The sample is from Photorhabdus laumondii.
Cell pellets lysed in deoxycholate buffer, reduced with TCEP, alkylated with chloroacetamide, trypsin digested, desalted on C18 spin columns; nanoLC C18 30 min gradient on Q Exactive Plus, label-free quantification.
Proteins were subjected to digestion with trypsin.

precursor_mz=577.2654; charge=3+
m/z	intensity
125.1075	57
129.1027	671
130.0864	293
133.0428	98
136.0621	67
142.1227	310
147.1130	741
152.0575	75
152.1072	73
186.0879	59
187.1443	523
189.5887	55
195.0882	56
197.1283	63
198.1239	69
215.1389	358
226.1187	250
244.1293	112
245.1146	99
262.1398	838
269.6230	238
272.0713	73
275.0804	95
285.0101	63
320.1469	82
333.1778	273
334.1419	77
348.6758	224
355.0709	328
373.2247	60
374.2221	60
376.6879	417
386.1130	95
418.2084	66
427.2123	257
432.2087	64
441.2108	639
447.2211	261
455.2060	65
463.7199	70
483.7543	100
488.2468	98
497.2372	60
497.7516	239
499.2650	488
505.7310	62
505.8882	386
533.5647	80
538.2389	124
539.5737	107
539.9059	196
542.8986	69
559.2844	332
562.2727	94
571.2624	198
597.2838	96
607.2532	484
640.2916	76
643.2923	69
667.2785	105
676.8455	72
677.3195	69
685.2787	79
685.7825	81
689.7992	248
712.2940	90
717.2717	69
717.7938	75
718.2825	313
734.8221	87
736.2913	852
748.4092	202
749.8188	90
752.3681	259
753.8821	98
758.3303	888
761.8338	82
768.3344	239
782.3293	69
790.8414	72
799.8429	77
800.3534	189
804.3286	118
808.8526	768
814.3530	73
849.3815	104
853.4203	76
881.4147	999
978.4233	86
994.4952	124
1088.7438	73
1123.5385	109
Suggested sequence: LTHREDEIEC(cam)NADK
How sure: confident
Monoisotopic mass: 1728.7737 Da
Share of listed intensity explained: 67%
Bonds covered: 11 of 13
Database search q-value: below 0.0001
Source protein: Alkylphosphonate utilization protein (GPY51_00735, A0A6L9JHK0)
Taxon: Photorhabdus laumondii
Measured neutral mass: 1728.774 Da
Residues whose order the peaks leave open: R4-D6
Ion assignments: 129.10 [y1-H2O], 130.09 [y1-NH3], 133.04 [C(cam) immonium], 147.11 [y1], 186.09 [int NA], 187.14 [a2], 197.13 [b2-H2O], 215.14 [b2], 244.13 [y2-H2O], 245.11 [y2-NH3], 262.14 [y2], 275.08 [int C(cam)N], 333.18 [y3], 376.69 [b6^2], 432.21 [b7-H2O^2], 441.21 [b7^2], 447.22 [y4], 497.75 [b8^2], 505.89 [y12^3], 538.24 [int HRED], 539.57 [y13^3], 539.91 [y13^3 iso1], 562.27 [b9^2], 571.26 [p-H2O^3], 607.25 [y5], 689.80 [y11^2], 718.28 [y6-H2O], 734.82 [b12^2], 736.29 [y6], 749.82 [y12-NH3^2], 752.37 [b6], 758.33 [y12^2], 799.84 [y13-H2O^2], 808.85 [y13^2], 849.38 [y7], 853.42 [a7], 881.41 [b7], 978.42 [y8], 994.50 [b8], 1123.54 [b9]